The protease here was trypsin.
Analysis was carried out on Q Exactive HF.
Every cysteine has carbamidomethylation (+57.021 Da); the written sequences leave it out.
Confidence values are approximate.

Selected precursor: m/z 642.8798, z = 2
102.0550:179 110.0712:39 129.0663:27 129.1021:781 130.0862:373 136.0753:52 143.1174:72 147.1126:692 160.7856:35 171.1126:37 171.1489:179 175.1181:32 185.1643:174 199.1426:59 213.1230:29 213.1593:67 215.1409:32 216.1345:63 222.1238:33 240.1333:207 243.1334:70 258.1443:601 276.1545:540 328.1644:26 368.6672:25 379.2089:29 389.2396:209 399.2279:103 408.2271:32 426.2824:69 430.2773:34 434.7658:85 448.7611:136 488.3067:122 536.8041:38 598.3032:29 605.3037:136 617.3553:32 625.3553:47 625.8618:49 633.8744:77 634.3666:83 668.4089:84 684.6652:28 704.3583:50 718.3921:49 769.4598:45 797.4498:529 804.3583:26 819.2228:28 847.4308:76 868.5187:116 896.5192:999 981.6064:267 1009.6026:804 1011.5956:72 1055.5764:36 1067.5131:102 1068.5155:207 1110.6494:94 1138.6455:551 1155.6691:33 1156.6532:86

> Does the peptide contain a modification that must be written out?
None to report.

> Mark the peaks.
147.11  y1 +K
276.15  y2 +E
389.24  y3 +I
488.31  y4 +V
617.36  y5 +E
536.80  y9++
213.16  b2 +LV
426.28  b4 +GR
668.41  b6 +IE
797.45  b7 +E
399.23  b7++
896.52  b8 +V
448.76  b8++
1009.60  b9 +I
1138.65  b10 +E
129.10  y1-H2O
130.09  y1-NH3
258.14  y2-H2O
1055.58  y9-NH3
185.16  a2
769.46  a7
868.52  a8
981.61  a9
1110.65  a10
633.87  parent-H2O++
634.37  parent-NH3++
215.14  IE-CO internal
243.13  IE internal
102.06  imm(E)

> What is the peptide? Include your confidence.
1) LVGRIEEVIEK, probability 0.99

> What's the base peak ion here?
Assignment for m/z 896.5192: b8, i.e. the first 8 residues (LVGRIEEV), charge 1+.

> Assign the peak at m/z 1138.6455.
The annotation at m/z 1138.6455 is b10, which stands for the first 10 residues (LVGRIEEVIE), charge 1+.